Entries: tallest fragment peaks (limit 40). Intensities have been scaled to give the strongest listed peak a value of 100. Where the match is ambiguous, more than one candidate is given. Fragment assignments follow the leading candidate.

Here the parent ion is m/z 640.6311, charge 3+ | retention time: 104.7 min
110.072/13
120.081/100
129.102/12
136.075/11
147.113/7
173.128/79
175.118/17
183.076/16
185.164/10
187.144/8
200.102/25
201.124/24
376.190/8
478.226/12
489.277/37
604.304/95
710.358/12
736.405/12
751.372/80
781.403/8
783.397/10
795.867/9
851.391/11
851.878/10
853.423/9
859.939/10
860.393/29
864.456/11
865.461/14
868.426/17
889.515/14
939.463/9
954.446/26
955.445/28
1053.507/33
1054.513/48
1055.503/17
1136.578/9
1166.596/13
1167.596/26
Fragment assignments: y1 +R 175.118; y6 710.358; y7 +A 781.403; y8 +S 868.426; y9 +A 939.463; y11 +QV 1166.596; y15^2 795.867; y16^2 +E 860.393; b2 +SI 201.124; y8-17 851.391; y16-17^2 851.878; a2 173.128; Imm-F 120.081; Imm-Y 136.075
Leading candidate: SIEAISDQVASAGYPFAR + a calcium ion in place of two protons (+37.947 Da) (site open) [40%]

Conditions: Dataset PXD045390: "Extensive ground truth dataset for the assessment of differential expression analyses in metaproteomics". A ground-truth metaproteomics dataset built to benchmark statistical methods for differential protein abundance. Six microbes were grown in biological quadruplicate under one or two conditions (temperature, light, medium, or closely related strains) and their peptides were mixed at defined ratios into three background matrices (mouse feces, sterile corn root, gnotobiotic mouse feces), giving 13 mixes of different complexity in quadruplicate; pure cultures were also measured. Digestion: trypsin. Mass spectrometer Orbitrap Exploris 480, fragmentation HCD.